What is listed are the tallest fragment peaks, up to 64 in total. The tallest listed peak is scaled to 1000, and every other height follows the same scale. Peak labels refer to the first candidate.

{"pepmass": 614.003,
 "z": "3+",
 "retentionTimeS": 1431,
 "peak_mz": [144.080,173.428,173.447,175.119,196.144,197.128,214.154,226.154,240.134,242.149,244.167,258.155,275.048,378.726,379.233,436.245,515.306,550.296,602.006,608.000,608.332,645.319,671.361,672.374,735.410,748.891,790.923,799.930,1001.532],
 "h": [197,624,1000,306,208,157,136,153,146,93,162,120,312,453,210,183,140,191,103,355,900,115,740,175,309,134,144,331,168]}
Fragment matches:
175.119  y1
515.306  y4
258.155  y4(2+)
378.726  y6(2+)
436.245  y7(2+)
550.296  y9(2+)
671.361  y11(2+)
735.410  y12(2+)
799.930  y13(2+)
242.149  b2
790.923  y13-H2O(2+)
214.154  a2
608.000  p-H2O(3+)
608.332  p-NH3(3+)
Best match: QLEKLEVEDIQPSRR [very high]
PTMs: none | Formula: C78H134N24O27 | Calculated mass: 1838.9850 Da | Bonds covered: 8 of 14 | Protein: ABC-type transport system, ATP-binding protein (CD630_20680, Q188D7) | Location: 289-303 | Species: Clostridioides difficile | Observed mass: 1838.987 Da | Order taken from the database: Q1-L2, L5-E6, V7-E8, I10-Q11, P12-R14

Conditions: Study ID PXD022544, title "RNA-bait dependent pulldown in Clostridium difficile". Species of origin: Clostridioides difficile 630. The proteins underwent trypsin digestion. Spectra from Orbitrap Fusion, fragmentation method HCD.